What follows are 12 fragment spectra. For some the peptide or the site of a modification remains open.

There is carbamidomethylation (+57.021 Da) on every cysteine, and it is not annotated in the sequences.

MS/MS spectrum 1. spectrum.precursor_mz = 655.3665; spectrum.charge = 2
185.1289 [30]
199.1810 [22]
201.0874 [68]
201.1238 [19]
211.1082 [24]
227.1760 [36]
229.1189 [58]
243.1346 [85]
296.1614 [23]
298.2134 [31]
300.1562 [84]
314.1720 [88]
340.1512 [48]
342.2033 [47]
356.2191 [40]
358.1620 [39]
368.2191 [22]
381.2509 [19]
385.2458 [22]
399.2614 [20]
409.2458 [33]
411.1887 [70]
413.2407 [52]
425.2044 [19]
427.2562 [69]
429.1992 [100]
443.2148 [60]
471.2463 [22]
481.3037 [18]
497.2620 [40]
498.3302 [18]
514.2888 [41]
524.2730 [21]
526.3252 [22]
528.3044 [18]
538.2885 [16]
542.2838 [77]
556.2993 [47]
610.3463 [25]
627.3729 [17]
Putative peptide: no peptide assigned

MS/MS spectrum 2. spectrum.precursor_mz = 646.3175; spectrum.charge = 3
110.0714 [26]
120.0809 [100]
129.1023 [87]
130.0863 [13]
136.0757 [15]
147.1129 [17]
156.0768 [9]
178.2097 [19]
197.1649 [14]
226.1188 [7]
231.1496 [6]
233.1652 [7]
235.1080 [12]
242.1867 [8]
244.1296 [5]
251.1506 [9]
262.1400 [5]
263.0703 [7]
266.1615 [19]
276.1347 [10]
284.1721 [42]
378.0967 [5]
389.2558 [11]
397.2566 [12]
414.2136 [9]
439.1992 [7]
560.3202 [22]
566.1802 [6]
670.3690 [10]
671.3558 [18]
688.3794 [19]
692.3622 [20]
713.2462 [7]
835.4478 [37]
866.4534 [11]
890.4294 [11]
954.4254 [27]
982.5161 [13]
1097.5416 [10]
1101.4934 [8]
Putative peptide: KIFSTDM[Oxidation]DFFQYLHK as its M+1 isotope
Posterior probability: 99%
Fragment annotation:
110.0714 [26] "imm(H)"
120.0809 [100] "imm(F)"
129.1023 [87] "y1-H2O"
130.0863 [13] "y1-NH3"
136.0757 [15] "imm(Y)"
147.1129 [17] "y1"
156.0768 [9] "?"
178.2097 [19] "?"
197.1649 [14] "?"
226.1188 [7] "?"
231.1496 [6] "?"
233.1652 [7] "?"
235.1080 [12] "FS internal"
242.1867 [8] "b2"
244.1296 [5] "?"
251.1506 [9] "LH internal"
262.1400 [5] "?"
263.0703 [7] "DM[Oxidation] internal"
266.1615 [19] "y2-H2O"
276.1347 [10] "FQ internal"
284.1721 [42] "y2"
378.0967 [5] "DM[Oxidation]D internal"
389.2558 [11] "b3"
397.2566 [12] "y3"
414.2136 [9] "YLH internal"
439.1992 [7] "FQY internal"
560.3202 [22] "y4"
566.1802 [6] "?"
670.3690 [10] "?"
671.3558 [18] "y5-NH3"
688.3794 [19] "y5"
692.3622 [20] "b6"
713.2462 [7] "?"
835.4478 [37] "y6"
866.4534 [11] "?"
890.4294 [11] "b8-CH4SO"
954.4254 [27] "b8"
982.5161 [13] "y7"
1097.5416 [10] "y8"
1101.4934 [8] "b9"

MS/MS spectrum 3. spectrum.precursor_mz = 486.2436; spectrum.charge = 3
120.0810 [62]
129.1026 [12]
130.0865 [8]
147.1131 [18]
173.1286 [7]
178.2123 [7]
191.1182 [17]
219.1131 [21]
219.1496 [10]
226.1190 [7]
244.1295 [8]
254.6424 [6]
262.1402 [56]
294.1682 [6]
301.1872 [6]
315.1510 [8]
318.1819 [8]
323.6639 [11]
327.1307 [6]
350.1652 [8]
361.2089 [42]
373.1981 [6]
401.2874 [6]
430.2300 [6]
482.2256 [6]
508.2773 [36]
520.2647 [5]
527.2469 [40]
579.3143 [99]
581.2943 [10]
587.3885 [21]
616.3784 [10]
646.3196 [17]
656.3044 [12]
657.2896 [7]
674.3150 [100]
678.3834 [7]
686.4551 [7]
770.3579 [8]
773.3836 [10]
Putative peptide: KDVVNEFDFVN[Deamidated]K as its M+2 isotope
Posterior probability: 80%
Competing matches: KDVVN[Deamidated]EFDFVN[Deamidated]K as its M+1 isotope (prob. 10%)
Deamidation and a 13C precursor both add about 1 Da.
Fragment annotation for the leading candidate:
120.0810 [62] "imm(F)"
129.1026 [12] "y1-H2O"
130.0865 [8] "y1-NH3"
147.1131 [18] "y1"
173.1286 [7] "?"
178.2123 [7] "?"
191.1182 [17] "?"
219.1131 [21] "?"
219.1496 [10] "?"
226.1190 [7] "b2-H2O"
244.1295 [8] "b2"
254.6424 [6] "y4^2"
262.1402 [56] "y2"
294.1682 [6] "?"
301.1872 [6] "?"
315.1510 [8] "?"
318.1819 [8] "?"
323.6639 [11] "?"
327.1307 [6] "?"
350.1652 [8] "?"
361.2089 [42] "y3"
373.1981 [6] "?"
401.2874 [6] "?"
430.2300 [6] "?"
482.2256 [6] "?"
508.2773 [36] "y4"
520.2647 [5] "?"
527.2469 [40] "?"
579.3143 [99] "?"
581.2943 [10] "?"
587.3885 [21] "?"
616.3784 [10] "?"
646.3196 [17] "?"
656.3044 [12] "?"
657.2896 [7] "?"
674.3150 [100] "?"
678.3834 [7] "?"
686.4551 [7] "?"
770.3579 [8] "?"
773.3836 [10] "?"

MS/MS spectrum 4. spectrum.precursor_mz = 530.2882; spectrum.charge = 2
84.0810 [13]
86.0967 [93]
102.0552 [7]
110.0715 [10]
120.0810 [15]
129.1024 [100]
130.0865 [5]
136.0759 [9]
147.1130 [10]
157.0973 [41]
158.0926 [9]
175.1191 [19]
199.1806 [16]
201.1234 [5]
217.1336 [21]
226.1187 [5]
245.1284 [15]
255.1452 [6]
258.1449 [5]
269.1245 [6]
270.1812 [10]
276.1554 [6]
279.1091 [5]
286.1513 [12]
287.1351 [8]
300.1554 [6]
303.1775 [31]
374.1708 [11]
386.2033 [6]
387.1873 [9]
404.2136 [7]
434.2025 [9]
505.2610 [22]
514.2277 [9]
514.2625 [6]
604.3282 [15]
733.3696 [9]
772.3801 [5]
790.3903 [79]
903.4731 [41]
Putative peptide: [Acetyl]-IIGEVTQEK as its M+1 isotope
Posterior probability: 90%
Fragment annotation:
84.0810 [13] "imm(K-NH3)"
86.0967 [93] "imm(L/I)"
102.0552 [7] "imm(E)"
110.0715 [10] "?"
120.0810 [15] "?"
129.1024 [100] "y1-H2O"
130.0865 [5] "y1-NH3"
136.0759 [9] "?"
147.1130 [10] "y1"
157.0973 [41] "?"
158.0926 [9] "?"
175.1191 [19] "?"
199.1806 [16] "?"
201.1234 [5] "VT internal"
217.1336 [21] "?"
226.1187 [5] "?"
245.1284 [15] "?"
255.1452 [6] "?"
258.1449 [5] "y2-H2O"
269.1245 [6] "?"
270.1812 [10] "?"
276.1554 [6] "y2"
279.1091 [5] "?"
286.1513 [12] "?"
287.1351 [8] "?"
300.1554 [6] "IGE internal"
303.1775 [31] "?"
374.1708 [11] "?"
386.2033 [6] "y3-H2O"
387.1873 [9] "y3-NH3"
404.2136 [7] "y3"
434.2025 [9] "?"
505.2610 [22] "y4"
514.2277 [9] "?"
514.2625 [6] "?"
604.3282 [15] "y5"
733.3696 [9] "y6"
772.3801 [5] "y7-H2O"
790.3903 [79] "y7"
903.4731 [41] "y8"

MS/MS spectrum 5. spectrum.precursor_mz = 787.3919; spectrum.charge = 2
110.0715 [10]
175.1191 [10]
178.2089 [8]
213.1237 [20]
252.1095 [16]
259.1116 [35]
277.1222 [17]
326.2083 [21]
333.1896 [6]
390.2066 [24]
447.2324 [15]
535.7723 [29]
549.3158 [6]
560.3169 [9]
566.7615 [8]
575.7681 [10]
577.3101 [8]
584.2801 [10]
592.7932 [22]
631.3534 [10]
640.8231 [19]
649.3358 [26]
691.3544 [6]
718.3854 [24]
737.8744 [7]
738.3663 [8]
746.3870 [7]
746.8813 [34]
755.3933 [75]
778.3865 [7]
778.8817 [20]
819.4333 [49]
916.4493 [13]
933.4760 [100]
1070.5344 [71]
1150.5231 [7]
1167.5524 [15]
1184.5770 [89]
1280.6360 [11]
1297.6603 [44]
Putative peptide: no confident match

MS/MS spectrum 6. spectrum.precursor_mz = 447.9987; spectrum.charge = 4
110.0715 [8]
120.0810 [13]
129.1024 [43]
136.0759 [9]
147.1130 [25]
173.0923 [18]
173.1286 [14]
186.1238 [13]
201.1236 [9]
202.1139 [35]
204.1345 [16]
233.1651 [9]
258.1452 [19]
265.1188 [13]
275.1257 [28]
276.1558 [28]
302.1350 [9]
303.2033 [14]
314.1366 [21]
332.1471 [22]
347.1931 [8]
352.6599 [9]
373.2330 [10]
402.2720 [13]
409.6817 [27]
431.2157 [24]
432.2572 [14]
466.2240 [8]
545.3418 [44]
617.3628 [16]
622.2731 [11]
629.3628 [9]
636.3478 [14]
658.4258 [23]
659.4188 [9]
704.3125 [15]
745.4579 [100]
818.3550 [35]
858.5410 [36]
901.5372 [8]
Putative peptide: unidentified

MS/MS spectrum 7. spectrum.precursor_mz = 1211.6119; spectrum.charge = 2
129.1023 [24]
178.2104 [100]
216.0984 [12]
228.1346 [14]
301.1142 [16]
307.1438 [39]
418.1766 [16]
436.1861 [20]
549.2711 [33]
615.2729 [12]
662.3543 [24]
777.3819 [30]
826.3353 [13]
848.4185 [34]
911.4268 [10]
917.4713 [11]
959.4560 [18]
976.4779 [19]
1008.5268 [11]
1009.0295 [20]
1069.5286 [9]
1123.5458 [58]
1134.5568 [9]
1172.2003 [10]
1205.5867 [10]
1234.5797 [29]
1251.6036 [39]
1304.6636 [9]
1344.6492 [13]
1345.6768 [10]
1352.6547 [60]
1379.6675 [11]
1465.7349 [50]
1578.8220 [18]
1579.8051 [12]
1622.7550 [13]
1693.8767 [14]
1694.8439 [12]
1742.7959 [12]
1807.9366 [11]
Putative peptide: no peptide assigned

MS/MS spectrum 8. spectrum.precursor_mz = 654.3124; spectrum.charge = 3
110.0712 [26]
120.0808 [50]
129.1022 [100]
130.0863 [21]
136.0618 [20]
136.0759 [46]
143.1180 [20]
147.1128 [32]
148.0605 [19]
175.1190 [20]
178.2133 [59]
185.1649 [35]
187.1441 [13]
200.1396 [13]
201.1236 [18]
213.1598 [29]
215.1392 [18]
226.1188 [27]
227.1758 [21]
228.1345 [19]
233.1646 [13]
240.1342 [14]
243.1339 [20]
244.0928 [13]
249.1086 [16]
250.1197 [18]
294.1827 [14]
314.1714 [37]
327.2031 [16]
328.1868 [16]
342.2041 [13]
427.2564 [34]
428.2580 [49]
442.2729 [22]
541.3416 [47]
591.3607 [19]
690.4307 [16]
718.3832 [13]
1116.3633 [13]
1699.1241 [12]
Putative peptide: unknown

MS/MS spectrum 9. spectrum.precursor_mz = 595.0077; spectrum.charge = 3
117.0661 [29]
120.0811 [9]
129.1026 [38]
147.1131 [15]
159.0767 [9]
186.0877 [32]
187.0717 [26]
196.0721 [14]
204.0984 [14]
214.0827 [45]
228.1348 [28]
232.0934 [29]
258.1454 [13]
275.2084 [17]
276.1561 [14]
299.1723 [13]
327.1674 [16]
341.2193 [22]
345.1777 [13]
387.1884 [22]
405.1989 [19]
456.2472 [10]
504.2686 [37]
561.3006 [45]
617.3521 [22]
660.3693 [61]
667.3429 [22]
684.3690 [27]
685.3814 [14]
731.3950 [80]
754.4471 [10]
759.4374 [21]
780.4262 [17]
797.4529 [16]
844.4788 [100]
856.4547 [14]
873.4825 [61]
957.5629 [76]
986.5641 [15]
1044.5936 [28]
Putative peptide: [Acetyl]-KAVDLN[Deamidated]LLNVVGNDKK
Posterior probability: 85%
Fragment annotation:
117.0661 [29] "?"
120.0811 [9] "?"
129.1026 [38] "y1-H2O"
147.1131 [15] "y1"
159.0767 [9] "?"
186.0877 [32] "?"
187.0717 [26] "?"
196.0721 [14] "?"
204.0984 [14] "?"
214.0827 [45] "?"
228.1348 [28] "?"
232.0934 [29] "?"
258.1454 [13] "?"
275.2084 [17] "y2"
276.1561 [14] "?"
299.1723 [13] "?"
327.1674 [16] "?"
341.2193 [22] "b3"
345.1777 [13] "?"
387.1884 [22] "?"
405.1989 [19] "?"
456.2472 [10] "b4"
504.2686 [37] "?"
561.3006 [45] "y5"
617.3521 [22] "?"
660.3693 [61] "y6"
667.3429 [22] "?"
684.3690 [27] "?"
685.3814 [14] "?"
731.3950 [80] "?"
754.4471 [10] "?"
759.4374 [21] "y7"
780.4262 [17] "?"
797.4529 [16] "?"
844.4788 [100] "?"
856.4547 [14] "y8-NH3"
873.4825 [61] "y8"
957.5629 [76] "?"
986.5641 [15] "y9"
1044.5936 [28] "?"

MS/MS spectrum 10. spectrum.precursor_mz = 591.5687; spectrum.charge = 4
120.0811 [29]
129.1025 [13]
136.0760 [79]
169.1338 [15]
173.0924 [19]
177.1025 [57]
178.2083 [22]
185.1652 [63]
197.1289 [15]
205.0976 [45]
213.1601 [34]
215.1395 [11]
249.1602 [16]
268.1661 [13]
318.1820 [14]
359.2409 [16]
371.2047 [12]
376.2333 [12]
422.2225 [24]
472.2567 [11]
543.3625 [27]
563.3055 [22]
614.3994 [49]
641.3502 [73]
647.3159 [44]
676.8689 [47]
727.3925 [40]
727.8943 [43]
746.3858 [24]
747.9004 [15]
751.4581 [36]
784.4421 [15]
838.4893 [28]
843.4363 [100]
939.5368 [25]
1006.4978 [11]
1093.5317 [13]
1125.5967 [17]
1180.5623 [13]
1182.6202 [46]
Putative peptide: no confident match

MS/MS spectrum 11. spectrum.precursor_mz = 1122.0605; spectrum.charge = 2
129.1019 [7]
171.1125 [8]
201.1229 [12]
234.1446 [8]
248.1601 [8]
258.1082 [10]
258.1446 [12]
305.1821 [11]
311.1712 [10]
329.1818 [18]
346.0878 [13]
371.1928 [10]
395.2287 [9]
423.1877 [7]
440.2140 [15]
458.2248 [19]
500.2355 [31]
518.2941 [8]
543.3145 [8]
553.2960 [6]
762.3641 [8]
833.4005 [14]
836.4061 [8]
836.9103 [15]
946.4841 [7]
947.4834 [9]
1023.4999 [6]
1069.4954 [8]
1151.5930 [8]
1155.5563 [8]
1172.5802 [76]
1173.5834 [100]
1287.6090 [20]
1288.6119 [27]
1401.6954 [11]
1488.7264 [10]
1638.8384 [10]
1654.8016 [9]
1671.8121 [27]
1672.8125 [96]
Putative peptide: unknown

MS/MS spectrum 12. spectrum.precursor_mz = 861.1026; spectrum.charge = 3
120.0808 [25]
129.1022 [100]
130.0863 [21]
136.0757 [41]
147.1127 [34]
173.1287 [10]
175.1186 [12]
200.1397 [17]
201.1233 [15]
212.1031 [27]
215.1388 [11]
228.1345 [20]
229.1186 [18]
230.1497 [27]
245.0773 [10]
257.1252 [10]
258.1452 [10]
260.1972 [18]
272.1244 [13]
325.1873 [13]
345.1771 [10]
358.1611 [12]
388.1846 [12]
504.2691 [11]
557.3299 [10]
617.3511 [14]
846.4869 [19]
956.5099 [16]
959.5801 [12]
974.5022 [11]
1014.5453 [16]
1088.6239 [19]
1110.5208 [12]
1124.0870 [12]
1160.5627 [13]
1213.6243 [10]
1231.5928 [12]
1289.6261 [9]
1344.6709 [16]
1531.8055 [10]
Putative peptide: no reliable match

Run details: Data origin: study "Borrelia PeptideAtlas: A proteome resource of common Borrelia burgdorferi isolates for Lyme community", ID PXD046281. Organism(s): Borreliella burgdorferi.